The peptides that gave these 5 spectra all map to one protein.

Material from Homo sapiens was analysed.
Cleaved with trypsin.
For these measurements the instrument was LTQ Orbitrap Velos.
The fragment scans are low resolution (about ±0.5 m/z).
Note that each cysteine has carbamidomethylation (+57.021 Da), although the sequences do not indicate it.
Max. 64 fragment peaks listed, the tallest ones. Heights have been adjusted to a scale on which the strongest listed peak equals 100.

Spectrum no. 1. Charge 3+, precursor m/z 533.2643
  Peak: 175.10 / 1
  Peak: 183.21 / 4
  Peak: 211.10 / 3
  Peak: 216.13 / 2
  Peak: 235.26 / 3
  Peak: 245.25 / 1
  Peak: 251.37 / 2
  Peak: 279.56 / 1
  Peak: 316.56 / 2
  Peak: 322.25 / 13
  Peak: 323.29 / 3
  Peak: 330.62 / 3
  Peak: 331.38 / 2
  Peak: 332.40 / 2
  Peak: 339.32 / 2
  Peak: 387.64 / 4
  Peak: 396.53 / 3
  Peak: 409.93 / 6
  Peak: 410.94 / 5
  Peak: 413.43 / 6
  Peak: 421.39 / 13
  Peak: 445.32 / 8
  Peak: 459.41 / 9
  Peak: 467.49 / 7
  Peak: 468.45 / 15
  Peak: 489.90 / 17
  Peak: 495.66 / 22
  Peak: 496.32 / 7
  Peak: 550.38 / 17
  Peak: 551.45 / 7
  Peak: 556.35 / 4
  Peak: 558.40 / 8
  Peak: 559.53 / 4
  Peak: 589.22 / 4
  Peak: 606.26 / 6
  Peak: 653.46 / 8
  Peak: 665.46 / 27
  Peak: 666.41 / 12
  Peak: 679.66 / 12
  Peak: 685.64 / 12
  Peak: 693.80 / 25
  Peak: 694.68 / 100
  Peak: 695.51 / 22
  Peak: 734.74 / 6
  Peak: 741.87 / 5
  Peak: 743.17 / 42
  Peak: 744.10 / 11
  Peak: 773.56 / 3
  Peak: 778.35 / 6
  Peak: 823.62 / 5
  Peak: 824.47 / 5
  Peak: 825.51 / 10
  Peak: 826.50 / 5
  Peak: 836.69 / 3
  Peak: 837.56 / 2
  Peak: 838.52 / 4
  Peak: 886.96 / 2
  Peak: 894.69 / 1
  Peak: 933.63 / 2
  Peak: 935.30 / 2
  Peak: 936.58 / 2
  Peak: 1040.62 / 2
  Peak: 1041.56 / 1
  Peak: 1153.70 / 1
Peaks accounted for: y(2) +FR at 322.25, y(3) +V at 421.39, y(4) +E at 550.38, y(5) +D at 665.46, y(6) +C at 825.51, y(6)++ at 413.43, y(8) +SQ at 1040.62, y(9) +I at 1153.70, y(11)++ +PH at 694.68, y(12)++ +P at 743.17, y(12)+++ at 495.66, b(4) at 445.32, b(5) +I at 558.40, b(7) +SQ at 773.56, b(8)++ +C at 467.49, y(7)-H2O++ at 468.45, y(11)-H2O++ at 685.64, a(2) at 183.21, y(4) M+1 at 551.45, b(5) M+1 at 559.53, y(5) M+1 at 666.41, y(6) M+1 at 826.50, y(8) M+1 at 1041.56
Leading candidate: LPPHISQCDEVFR
Probability: 99%
Competing matches: none found

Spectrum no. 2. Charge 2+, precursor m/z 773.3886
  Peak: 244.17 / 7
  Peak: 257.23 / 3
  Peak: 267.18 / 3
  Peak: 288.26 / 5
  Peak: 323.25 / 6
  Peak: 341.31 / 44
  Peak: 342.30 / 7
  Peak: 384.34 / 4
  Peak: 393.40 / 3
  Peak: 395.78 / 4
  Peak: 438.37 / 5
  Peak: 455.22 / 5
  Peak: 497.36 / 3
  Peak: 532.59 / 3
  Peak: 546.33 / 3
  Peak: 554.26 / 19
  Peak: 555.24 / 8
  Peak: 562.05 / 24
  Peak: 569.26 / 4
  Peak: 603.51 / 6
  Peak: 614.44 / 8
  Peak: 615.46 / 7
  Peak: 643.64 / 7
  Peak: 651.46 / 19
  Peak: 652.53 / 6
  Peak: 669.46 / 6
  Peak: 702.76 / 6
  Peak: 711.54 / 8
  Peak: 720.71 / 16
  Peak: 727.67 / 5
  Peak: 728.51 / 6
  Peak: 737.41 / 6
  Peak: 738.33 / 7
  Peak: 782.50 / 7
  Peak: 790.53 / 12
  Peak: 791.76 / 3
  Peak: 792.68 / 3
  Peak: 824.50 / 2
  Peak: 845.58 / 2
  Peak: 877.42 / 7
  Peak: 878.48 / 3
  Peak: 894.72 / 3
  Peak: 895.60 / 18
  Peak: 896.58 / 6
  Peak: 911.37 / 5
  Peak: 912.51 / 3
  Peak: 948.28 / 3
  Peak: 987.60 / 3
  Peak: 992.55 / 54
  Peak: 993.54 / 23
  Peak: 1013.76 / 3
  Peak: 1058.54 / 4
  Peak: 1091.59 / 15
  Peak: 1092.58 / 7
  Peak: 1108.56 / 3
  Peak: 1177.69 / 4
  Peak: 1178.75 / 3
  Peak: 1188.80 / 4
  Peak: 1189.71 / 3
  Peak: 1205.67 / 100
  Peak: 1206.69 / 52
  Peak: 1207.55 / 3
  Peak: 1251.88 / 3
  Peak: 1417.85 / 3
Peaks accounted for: y(2) +PK at 244.17, y(3) +P at 341.31, y(4) +N at 455.22, y(5) +V at 554.26, y(6) +D at 669.46, y(8) +PE at 895.60, y(10)++ +AR at 562.05, b(5) at 651.46, b(7) +PE at 877.42, b(8) +D at 992.55, b(9) +V at 1091.59, b(10) +N at 1205.67, y(3)-H2O at 323.25, y(4)-NH3 at 438.37, a(2) at 267.18, a(10) at 1177.69, y(5) M+1 at 555.24, b(5) M+1 at 652.53, y(8) M+1 at 896.58, b(8) M+1 at 993.54, b(9) M+1 at 1092.58, b(10) M+1 at 1206.69
Leading candidate: FFEARPEDVNPPK
Probability: 99%
Competing matches: none found

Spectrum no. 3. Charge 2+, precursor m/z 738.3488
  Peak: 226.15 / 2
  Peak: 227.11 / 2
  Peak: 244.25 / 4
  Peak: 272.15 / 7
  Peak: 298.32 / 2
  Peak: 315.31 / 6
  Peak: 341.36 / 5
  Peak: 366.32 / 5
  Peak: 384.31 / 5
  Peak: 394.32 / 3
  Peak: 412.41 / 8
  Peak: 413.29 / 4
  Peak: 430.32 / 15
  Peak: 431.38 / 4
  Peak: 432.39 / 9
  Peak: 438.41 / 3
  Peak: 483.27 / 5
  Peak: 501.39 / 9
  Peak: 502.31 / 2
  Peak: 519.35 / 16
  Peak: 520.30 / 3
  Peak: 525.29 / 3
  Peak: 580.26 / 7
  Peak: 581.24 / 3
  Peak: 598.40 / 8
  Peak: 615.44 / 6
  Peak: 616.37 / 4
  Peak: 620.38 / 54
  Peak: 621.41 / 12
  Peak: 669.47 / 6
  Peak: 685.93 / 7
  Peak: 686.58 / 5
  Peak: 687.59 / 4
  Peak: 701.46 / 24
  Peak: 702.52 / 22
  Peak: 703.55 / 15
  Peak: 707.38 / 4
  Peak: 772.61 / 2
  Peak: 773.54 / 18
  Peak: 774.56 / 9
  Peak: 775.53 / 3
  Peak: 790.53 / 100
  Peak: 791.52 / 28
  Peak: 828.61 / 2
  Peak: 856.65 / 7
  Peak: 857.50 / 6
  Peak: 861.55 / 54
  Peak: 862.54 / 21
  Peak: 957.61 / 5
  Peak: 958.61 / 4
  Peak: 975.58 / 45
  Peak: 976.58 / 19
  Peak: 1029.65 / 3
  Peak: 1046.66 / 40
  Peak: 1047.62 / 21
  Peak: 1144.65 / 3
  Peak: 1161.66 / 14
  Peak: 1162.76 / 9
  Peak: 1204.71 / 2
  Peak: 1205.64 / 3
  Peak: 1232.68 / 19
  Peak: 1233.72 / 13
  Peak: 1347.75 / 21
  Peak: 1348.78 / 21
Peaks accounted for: y(2) +PR at 272.15, y(3) +C at 432.39, y(4) +S at 519.35, y(5) +T at 620.38, y(7) +GL at 790.53, y(8) +A at 861.55, y(9) +N at 975.58, y(10) +A at 1046.66, y(11) +D at 1161.66, y(12) +A at 1232.68, y(13) +D at 1347.75, b(2) +KD at 244.25, b(3) +A at 315.31, b(4) +D at 430.32, b(5) +A at 501.39, b(6) +N at 615.44, b(9) +AGL at 856.65, b(12) +TSC at 1204.71, y(7)-H2O at 772.61, y(7)-NH3 at 773.54, y(10)-NH3 at 1029.65, y(11)-NH3 at 1144.65, b(2)-H2O at 226.15, b(3)-NH3 at 298.32, b(4)-H2O at 412.41, b(5)-H2O at 483.27, b(6)-NH3 at 598.40, b(7)-NH3 at 669.47, a(9) at 828.61, y(4) M+1 at 520.30, y(5) M+1 at 621.41, y(7)-NH3 M+1 at 774.56, y(7) M+1 at 791.52, y(8) M+1 at 862.54, y(9) M+1 at 976.58, y(10) M+1 at 1047.62, y(11) M+1 at 1162.76, y(12) M+1 at 1233.72, y(13) M+1 at 1348.78
Leading candidate: KDADANAGLTSCPR
Probability: 99%
Competing matches: none found

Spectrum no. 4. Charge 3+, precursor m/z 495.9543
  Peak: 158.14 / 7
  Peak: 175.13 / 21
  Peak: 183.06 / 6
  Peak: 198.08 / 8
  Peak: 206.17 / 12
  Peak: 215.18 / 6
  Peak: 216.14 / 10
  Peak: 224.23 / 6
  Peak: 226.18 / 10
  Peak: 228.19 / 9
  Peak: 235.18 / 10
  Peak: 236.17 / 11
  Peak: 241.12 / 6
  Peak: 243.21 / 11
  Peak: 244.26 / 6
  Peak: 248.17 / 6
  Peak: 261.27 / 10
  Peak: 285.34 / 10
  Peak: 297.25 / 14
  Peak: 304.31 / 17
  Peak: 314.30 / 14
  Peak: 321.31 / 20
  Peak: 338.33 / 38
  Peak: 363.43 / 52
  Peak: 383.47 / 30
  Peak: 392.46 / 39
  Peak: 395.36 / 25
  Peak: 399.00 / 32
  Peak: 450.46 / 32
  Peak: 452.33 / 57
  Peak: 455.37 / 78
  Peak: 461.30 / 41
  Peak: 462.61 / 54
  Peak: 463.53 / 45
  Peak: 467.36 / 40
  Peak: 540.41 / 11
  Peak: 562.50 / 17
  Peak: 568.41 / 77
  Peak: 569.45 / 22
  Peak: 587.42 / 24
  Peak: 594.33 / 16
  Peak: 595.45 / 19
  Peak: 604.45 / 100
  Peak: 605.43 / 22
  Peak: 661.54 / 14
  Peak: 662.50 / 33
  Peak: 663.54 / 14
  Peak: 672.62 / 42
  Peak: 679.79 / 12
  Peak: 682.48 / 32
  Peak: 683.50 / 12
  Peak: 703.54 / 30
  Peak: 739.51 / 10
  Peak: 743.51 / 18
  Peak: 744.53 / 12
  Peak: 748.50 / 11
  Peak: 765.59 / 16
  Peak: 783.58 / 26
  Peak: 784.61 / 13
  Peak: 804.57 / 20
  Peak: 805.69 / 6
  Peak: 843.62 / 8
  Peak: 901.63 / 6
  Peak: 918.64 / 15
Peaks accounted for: y(5) at 604.45, y(6) +V at 703.54, y(7) +T at 804.57, y(8) +N at 918.64, b(4) at 455.37, b(5) +L at 568.41, b(6) +N at 682.48, b(7) +T at 783.58, b(7)++ at 392.46, y(5)-NH3 at 587.42, y(8)-NH3 at 901.63, b(7)-H2O++ at 383.47, b(12)-H2O++ at 661.54, a(5) at 540.41, b(4)++ or a(2) at 228.19, b(5) M+1 at 569.45, y(5) M+1 at 605.43, b(6) M+1 at 683.50, b(7) M+1 at 784.61, y(7) M+1 at 805.69
Leading candidate: RVQALNTVNQSKK
Probability: 99%
Competing matches: none found

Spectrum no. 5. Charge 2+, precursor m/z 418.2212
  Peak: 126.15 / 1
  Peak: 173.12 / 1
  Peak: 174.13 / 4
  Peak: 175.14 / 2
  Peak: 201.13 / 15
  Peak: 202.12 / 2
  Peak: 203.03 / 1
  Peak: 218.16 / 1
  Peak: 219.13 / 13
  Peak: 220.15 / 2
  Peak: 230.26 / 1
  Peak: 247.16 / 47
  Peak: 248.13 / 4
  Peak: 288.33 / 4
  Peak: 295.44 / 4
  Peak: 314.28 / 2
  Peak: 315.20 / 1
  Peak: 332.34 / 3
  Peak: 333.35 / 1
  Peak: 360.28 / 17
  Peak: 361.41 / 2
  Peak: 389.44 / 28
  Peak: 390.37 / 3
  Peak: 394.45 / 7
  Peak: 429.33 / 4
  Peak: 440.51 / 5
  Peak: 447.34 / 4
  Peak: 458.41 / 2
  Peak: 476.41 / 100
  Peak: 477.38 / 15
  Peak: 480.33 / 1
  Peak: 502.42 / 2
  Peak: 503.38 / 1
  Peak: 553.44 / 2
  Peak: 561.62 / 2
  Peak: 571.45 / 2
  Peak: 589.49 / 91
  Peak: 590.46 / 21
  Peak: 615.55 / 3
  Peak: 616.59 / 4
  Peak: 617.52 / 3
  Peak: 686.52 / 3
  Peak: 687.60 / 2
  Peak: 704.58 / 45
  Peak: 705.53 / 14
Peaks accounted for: y(2) +LR at 288.33, y(3) +T at 389.44, y(4) +S at 476.41, y(5) +I at 589.49, y(5)++ at 295.44, y(6) +D at 704.58, b(2) +MD at 247.16, b(3) +I at 360.28, b(4) +S at 447.34, y(4)-H2O at 458.41, y(6)-H2O at 686.52, b(4)-H2O at 429.33, a(2) at 219.13, a(3) at 332.34, b(3) M+1 at 361.41, y(3) M+1 at 390.37, y(4) M+1 at 477.38, y(5) M+1 at 590.46, y(6)-H2O M+1 at 687.60, y(6) M+1 at 705.53
Leading candidate: MDISTLR
Probability: 99%
Competing matches: none found

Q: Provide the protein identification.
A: SH3 and PX domain-containing protein 2A (SH3PXD2A, Q5TCZ1).

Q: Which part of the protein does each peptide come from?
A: LPPHISQCDEVFR (107-119), FFEARPEDVNPPK (120-132), KDADANAGLTSCPR (738-751), MDISTLR (773-779), RVQALNTVNQSKK (932-944).

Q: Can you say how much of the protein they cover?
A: 60 of 1133 residues, which is 5%.